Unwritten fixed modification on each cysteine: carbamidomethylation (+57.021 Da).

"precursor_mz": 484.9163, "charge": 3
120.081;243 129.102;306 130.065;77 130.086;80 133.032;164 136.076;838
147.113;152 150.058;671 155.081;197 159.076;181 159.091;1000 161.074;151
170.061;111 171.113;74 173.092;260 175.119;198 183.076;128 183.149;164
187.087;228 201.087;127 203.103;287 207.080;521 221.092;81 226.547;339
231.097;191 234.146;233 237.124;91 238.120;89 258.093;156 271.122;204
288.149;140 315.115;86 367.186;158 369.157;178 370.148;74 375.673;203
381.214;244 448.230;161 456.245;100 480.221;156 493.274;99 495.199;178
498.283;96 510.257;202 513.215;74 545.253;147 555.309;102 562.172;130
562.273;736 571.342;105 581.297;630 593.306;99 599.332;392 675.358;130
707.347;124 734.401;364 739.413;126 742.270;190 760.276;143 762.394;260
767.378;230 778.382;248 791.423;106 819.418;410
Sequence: INHN[Deamidated]INALNSWR - 55% or IN[Deamidated]HNINALNSWR - 40%
Too few site-determining ions to place the modification firmly.
Fragment assignments (first sequence): Imm-W (159.091), y4 (562.273), b7 (778.382), y1 (175.119), y3 (448.230), b4 (480.221), b5-H2O 2+ (288.149), y5 (675.358), b6 (707.347), b5 (593.306)

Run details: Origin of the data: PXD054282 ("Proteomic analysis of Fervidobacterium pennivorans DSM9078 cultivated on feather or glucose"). Sample source (organism): Fervidobacterium pennivorans DSM 9078. Conditions of this sample: strain: DSM 9078; genome: CP003260. The proteins had been digested by trypsin. Instrument | Orbitrap Exploris 480.